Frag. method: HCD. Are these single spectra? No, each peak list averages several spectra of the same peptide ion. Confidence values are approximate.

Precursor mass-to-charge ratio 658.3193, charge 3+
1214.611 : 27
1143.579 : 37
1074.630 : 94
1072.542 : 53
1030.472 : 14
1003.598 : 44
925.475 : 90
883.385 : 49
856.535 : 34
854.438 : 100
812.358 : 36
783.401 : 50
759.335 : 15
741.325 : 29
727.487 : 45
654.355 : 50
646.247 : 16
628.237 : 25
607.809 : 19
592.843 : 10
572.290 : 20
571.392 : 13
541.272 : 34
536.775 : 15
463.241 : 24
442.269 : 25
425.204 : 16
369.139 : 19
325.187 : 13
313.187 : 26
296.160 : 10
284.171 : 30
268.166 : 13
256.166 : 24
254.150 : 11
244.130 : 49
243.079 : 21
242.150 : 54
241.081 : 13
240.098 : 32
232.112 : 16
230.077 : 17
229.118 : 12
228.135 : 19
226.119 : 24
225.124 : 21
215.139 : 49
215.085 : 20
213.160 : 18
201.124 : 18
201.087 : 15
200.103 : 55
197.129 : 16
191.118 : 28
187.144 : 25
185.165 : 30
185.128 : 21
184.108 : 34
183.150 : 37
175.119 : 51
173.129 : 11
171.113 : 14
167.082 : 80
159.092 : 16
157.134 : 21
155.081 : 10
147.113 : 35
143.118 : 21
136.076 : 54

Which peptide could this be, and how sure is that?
{"QMEQELAAFAAELEQHK": 0.99}

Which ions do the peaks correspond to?
147.113 y1, 232.112 a2, 243.079 b2-NH3, 256.166 int LAA, 284.171 y2, 463.241 y8++, 536.775 y9++, 541.272 y4, 572.290 y10++, 607.809 y11++, 628.237 b5-H2O, 646.247 b5, 654.355 y5, 741.325 b6-H2O, 759.335 b6, 783.401 y6, 812.358 b7-H2O, 854.438 y7, 925.475 y8, 1030.472 b9-H2O, 1072.542 y9, 1143.579 y10, 1214.611 y11

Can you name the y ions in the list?
y1, y2, y4, y5, y6, y7, y8, y9, y10 and y11.

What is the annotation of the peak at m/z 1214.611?
m/z 1214.611 is identified as y11, representing the last 11 residues (AAFAAELEQHK), charge 1+.

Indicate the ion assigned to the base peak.
m/z 854.438 is due to y7, that is, the last 7 residues (AELEQHK), charge 1+.